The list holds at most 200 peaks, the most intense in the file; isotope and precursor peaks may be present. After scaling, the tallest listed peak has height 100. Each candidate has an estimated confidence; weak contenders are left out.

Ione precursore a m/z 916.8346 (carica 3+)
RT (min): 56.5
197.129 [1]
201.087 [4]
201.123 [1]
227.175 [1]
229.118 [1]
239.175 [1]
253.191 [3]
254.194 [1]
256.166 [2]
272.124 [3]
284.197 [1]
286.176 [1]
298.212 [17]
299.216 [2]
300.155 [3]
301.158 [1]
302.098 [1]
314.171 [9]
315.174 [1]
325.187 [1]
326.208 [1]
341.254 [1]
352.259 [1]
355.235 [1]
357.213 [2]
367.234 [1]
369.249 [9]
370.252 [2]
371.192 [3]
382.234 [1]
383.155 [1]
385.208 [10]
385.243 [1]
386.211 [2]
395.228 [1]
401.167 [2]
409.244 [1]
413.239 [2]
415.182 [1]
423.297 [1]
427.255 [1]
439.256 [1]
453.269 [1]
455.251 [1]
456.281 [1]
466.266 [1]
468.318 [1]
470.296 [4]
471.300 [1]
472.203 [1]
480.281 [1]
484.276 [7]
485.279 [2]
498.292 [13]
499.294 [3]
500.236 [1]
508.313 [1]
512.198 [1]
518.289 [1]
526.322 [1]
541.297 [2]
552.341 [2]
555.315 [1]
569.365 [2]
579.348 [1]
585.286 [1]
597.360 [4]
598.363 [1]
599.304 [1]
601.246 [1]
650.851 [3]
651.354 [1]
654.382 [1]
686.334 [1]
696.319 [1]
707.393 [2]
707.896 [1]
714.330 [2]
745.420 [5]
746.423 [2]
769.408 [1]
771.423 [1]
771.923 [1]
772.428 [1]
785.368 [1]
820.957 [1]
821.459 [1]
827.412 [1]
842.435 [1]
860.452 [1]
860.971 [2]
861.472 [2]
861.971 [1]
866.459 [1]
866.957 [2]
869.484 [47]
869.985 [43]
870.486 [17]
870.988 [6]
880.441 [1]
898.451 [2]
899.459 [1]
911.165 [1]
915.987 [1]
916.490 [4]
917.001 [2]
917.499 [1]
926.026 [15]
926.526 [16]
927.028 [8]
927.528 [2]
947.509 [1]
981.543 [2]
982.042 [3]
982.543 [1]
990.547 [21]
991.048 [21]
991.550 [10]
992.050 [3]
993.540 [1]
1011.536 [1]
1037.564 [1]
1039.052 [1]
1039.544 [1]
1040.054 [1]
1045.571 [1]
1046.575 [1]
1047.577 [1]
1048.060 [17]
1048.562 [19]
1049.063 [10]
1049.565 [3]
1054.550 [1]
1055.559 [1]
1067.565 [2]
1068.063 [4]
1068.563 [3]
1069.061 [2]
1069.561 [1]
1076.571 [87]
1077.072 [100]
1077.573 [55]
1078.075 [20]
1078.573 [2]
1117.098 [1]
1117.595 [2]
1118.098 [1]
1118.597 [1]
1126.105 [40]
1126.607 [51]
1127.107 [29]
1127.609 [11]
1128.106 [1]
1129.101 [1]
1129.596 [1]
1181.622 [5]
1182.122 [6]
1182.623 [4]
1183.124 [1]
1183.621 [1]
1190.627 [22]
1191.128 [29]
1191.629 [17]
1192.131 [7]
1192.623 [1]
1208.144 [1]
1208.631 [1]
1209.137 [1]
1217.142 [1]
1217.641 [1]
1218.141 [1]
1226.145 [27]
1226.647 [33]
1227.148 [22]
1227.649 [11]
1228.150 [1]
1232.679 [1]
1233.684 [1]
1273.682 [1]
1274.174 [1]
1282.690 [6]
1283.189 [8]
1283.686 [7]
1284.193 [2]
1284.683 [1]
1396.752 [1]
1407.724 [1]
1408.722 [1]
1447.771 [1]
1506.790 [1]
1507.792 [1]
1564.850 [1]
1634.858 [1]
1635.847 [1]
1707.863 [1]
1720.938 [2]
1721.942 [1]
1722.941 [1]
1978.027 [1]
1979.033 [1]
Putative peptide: AIIAEVGDEIPVQLGGGIRDLNTIER
How sure: 0.99
Other contenders: n/a
Theoretical neutral mass: 2747.4818 Da; Error: +0.1 ppm; Bond coverage: 16 of 25; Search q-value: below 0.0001; From protein: 1-(5-phosphoribosyl)-5-[(5-phosphoribosylamino)methylideneamino] imidazole-4-carboxamide isomerase (hisA, Q0K692); Location: 68-93; Taxon: Cupriavidus necator
Peak identities: 1077.072 (y20 2+ iso1); 1076.571 (y20 2+); 1077.573 (y20 2+ iso2); 1126.607 (y21 2+ iso1); 869.484 (y16 2+); 869.985 (y16 2+ iso1); 1126.105 (y21 2+); 1226.647 (y23 2+ iso1); 1127.107 (y21 2+ iso2); 1191.128 (y22 2+ iso1); 1226.145 (y23 2+); 1190.627 (y22 2+); 1227.148 (y23 2+ iso2); 990.547 (y18 2+); 991.048 (y18 2+ iso1); 1078.075 (y20 2+ iso3); 1048.562 (y19 2+ iso1); 870.486 (y16 2+ iso2); 298.212 (b3); 1048.060 (y19 2+); 1191.629 (y22 2+ iso2); 926.526 (y17 2+ iso1); 926.026 (y17 2+); 498.292 (b5); 1127.609 (y21 2+ iso3); 1227.649 (y23 2+ iso3); 991.550 (y18 2+ iso2); 1049.063 (y19 2+ iso2); 369.249 (b4); 314.171 (internal-IAE); 1283.189 (y24 2+ iso1); 927.028 (y17 2+ iso2); 1192.131 (y22 2+ iso3); 1283.686 (y24 2+ iso2); 1182.122 (y22-H2O 2+ iso1); 1282.690 (y24 2+); 870.988 (y16 2+ iso3); 745.420 (y6); 1181.622 (y22-H2O 2+); 470.296 (a5); 597.360 (b6); 1182.623 (y22-H2O 2+ iso2); 1068.063 (y20-NH3 2+); 201.087 (internal-AE); 1049.565 (y19 2+ iso3); 992.050 (y18 2+ iso3); 300.155 (internal-AEV); 499.294 (b5 iso1); 272.124 (internal-VGD); 1068.563 (y20-NH3 2+ iso1); 982.042 (y18-H2O 2+ iso1); 650.851 (y12 2+); 413.239 (internal-IAEV); 898.451 (b9); 860.971 (y16-NH3 2+); 861.472 (y16-NH3 2+ iso1); 1067.565 (y20-H2O 2+); 299.216 (b3 iso1); 981.543 (y18-H2O 2+); 569.365 (a6); 1284.193 (y24 2+ iso3); 401.167 (internal-EVGD); 927.528 (y17 2+ iso3); 1720.938 (y16-NH3); 707.393 (y13 2+); 1117.595 (y21-NH3 2+); 1069.061 (y20-NH3 2+ iso2); 746.423 (y6 iso1); 370.252 (b4 iso1); 427.255 (internal-IIAE); 771.423 (y14 2+); 1183.124 (y22-H2O 2+ iso3); 341.254 (a4); 1217.641 (y23-H2O 2+ iso1); 651.354 (y12 2+ iso1); 771.923 (y14 2+ iso1); 982.543 (y18-H2O 2+ iso2); 1039.544 (y19-NH3 2+); 315.174 (internal-IAE iso1); 1218.141 (y23-H2O 2+ iso2); 654.382 (b7); 1721.942 (y16-NH3 iso1); 1118.098 (y21-NH3 2+ iso1); 899.459 (b9 iso1); 1118.597 (y21-NH3 2+ iso2); 302.098 (internal-GDE); 598.363 (b6 iso1); 1217.142 (y23-H2O 2+); 911.165 (p-NH3 3+); 439.256 (internal-EIPV); 861.971 (y16-NH3 2+ iso2); 769.408 (b8); 471.300 (a5 iso1); 1040.054 (y19-NH3 2+ iso1); 707.896 (y13 2+ iso1); 325.187 (internal-PVQ); 227.175 (internal-II); 201.123 (internal-EV-CO); 1722.941 (y16-NH3 iso2); 1396.752 (y13-NH3); 860.452 (y7); 480.281 (b5-H2O); 1117.098 (y21-H2O 2+); 821.459 (y15 2+ iso1); 820.957 (y15 2+); 579.348 (b6-H2O); 1274.174 (y24-H2O 2+ iso1); 1011.536 (b10); 415.182 (internal-GDEI); 1069.561 (y20-NH3 2+ iso3); 518.289 (y4); 880.441 (b9-H2O); 229.118 (internal-EV); 1273.682 (y24-H2O 2+); 842.435 (y7-H2O); 1039.052 (y19-H2O 2+); 772.428 (y14 2+ iso2); 301.158 (internal-AEV iso1)
Likely also present: VPTSDVSVVDLTVELEK (2+, m/z 915.49): 197.129 (b2); 385.208 (b4); 500.236 (b5); 599.304 (b6); 686.334 (b7); 1045.571 (y9)

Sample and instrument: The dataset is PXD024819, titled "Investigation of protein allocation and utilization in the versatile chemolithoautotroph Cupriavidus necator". Biological source: Cupriavidus necator H16. Experimental condition: strain: H16 (DSM 428); genome: GCA_000009285.2; material: whole cells; setting: chemostat steady state; medium: minimal medium, ammonium limitation (fructose carbon source); dilution rate: 0.20 per hour. Proteolytic enzyme: trypsin. MS2 spectra: HCD, acquired on Q Exactive HF.